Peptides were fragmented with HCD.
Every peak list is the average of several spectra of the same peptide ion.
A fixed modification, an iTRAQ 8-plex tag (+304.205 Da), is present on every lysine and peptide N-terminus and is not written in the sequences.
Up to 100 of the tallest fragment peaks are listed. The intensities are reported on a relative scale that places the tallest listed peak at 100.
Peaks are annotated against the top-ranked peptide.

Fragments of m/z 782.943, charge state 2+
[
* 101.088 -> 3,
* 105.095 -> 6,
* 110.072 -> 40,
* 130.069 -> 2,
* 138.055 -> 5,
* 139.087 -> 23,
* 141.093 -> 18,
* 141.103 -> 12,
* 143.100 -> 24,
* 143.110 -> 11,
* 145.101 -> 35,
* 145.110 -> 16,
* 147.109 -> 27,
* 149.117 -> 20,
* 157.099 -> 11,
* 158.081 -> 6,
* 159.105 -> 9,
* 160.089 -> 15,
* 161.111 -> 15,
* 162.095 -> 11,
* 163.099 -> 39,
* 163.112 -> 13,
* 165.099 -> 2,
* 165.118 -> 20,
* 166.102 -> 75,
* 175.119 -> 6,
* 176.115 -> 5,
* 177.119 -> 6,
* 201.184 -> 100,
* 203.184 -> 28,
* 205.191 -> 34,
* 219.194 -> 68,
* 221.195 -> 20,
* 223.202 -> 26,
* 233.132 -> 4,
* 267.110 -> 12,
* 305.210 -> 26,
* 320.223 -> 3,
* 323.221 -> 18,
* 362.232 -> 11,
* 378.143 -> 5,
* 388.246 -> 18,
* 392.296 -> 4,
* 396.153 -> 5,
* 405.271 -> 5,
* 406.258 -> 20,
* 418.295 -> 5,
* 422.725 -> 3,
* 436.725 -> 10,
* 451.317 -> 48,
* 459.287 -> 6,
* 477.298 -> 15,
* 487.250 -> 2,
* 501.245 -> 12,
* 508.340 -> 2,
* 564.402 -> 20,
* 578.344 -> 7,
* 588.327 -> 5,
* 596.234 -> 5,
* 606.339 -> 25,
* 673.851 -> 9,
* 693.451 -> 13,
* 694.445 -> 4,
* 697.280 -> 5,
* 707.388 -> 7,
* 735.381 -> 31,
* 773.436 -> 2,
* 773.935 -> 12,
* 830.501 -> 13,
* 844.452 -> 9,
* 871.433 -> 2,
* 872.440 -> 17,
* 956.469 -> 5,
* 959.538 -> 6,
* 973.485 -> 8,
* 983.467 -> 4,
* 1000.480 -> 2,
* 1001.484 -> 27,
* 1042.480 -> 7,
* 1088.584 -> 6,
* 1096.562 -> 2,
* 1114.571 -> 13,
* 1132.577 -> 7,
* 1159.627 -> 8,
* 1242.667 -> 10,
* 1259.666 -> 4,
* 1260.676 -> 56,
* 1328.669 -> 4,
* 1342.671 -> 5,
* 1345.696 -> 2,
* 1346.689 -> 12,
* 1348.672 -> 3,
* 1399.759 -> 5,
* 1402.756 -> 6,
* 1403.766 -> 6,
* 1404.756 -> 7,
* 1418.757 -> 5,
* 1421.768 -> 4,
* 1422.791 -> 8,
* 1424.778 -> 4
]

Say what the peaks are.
{"451.32": "y1", "564.40": "y2", "693.45": "y3", "830.50": "y4", "959.54": "y5", "1088.58": "y6", "1159.63": "y7", "406.26": "b1", "477.30": "b2", "606.34": "b3", "735.38": "b4", "872.44": "b5", "436.73": "b5(2+)", "1001.48": "b6", "501.25": "b6(2+)", "1114.57": "b7", "459.29": "b2-H2O", "588.33": "b3-H2O", "983.47": "b6-H2O", "1096.56": "b7-H2O", "578.34": "a3", "707.39": "a4", "844.45": "a5", "973.49": "a6", "773.94": "prec-H2O(2+)", "378.14": "EEH-H2O internal", "396.15": "EEH internal", "110.07": "Imm-H", "305.21": "cleaved tag", "694.45": "y3+i"}

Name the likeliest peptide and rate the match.
TAEEHEIK
Confidence: 0.99

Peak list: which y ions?
y1, y2, y3, y4, y5, y6 and y7.

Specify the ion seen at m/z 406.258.
m/z 406.258, ion b1, the first residue (T), charge 1+.

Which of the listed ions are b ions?
b1, b2, b3, b4, b5, b6 and b7.